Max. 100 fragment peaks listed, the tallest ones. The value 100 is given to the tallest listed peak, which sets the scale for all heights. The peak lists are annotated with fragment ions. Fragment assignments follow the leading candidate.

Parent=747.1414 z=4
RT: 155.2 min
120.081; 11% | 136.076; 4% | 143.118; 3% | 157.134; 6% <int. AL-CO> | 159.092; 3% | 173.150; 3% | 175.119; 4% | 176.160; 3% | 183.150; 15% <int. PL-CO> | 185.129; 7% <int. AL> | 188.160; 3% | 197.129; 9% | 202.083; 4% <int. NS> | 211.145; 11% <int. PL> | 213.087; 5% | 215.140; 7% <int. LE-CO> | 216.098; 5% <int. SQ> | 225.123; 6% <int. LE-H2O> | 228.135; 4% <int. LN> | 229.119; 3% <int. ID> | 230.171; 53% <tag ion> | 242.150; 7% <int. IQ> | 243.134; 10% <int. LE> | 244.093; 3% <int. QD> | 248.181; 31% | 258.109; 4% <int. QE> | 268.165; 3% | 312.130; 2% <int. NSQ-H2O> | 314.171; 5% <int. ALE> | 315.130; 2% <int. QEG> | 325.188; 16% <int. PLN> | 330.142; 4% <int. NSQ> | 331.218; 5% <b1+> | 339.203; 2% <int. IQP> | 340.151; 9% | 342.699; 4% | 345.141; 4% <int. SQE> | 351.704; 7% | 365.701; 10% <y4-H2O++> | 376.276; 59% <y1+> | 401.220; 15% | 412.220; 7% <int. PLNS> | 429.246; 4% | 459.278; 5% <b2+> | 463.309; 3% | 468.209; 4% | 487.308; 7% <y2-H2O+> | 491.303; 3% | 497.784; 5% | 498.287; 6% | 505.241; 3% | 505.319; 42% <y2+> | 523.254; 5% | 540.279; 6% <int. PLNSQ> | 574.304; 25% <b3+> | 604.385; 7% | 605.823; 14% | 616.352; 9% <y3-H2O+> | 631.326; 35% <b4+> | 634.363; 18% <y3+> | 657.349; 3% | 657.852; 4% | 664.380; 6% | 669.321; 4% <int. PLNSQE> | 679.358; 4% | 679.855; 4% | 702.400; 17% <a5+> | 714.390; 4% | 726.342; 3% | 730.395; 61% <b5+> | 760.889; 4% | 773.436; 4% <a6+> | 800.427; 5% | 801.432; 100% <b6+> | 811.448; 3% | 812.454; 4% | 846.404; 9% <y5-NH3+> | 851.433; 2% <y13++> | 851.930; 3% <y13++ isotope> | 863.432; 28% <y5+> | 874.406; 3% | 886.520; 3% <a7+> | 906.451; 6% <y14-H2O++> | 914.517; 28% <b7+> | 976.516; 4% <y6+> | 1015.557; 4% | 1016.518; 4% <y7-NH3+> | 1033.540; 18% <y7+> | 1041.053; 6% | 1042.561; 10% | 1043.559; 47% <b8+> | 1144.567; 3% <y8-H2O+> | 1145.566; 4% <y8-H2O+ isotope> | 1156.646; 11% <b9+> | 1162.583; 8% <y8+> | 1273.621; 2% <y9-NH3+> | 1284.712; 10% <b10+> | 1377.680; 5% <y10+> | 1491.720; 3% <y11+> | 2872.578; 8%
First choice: (+229.16)-TQDGVALEIQPLNSQEGIDNEEK(+229.16)
Probability correct: 0.99
Calculated monoisotopic mass: 2984.5344 Da
Precursor mass error: +0.7 ppm
Explained intensity: 76%
Bonds covered: 19 of 22
Protein match: Plasma membrane calcium-transporting ATPase 4 (ATP2B4, P23634)
Protein positions: 315-337
Neutral mass: 2984.536 Da
Residues whose order the peaks leave open: P11-L12, S14-Q15, D19-N20

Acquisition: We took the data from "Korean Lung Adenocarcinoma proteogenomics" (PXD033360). The sample is from Homo sapiens. Sample conditions: material: lung tissue; clinical group: never-smoker lung adenocarcinoma without EGFR or ALK alteration; extract: tryptic peptides, high-pH reversed-phase fraction, global proteome; fraction: 15. The digesting enzyme was trypsin. The mass spectrometer used was Q Exactive, with HCD as the fragmentation method.